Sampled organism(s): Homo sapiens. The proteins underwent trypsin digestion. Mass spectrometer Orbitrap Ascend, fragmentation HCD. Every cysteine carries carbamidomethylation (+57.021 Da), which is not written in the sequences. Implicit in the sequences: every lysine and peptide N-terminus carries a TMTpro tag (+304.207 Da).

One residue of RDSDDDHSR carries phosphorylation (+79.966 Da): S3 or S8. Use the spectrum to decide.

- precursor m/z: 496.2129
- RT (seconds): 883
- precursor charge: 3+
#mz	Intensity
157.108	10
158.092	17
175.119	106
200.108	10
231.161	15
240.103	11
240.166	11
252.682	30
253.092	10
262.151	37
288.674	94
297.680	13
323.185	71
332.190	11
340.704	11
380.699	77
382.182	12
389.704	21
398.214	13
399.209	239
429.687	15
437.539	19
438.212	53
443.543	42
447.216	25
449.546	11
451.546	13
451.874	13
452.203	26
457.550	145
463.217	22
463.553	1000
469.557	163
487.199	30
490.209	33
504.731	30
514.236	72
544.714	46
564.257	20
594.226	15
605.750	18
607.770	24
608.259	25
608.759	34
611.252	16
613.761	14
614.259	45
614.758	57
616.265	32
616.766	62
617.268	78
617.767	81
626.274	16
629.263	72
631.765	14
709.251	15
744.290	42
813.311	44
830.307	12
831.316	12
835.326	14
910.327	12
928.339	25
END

Agreement with y3+ at 399.209, y4+ at 514.236 and y5+ at 629.263 is found for S3 but not for S8. So it is S3: RDS[Phospho]DDDHSR.

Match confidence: near certain, 99%
Fragment assignments: 175.119 [y1+] | 262.151 [y2+] | 399.209 [y3+] | 200.108 [y3++] | 514.236 [y4+] | 629.263 [y5+] | 744.290 [y6+] | 231.161 [b1++] | 288.674 [b2++] | 429.687 [b4++] | 487.199 [b5++] | 544.714 [b6++] | 157.108 [y1-H2O+] | 158.092 [y1-NH3+] | 382.182 [y3-NH3+] | 611.252 [y5-H2O+] | 813.311 [y7-H3PO4+] | 928.339 [y8-H3PO4+] | 323.185 [b3-H3PO4++] | 380.699 [b4-H3PO4++] | 438.212 [b5-H3PO4++] | 564.257 [b7-H3PO4++] | 607.770 [b8-H3PO4++] | 463.553 [parent-H3PO4+++] | 490.209 [parent-H2O+++] | 253.092 [int(DH)]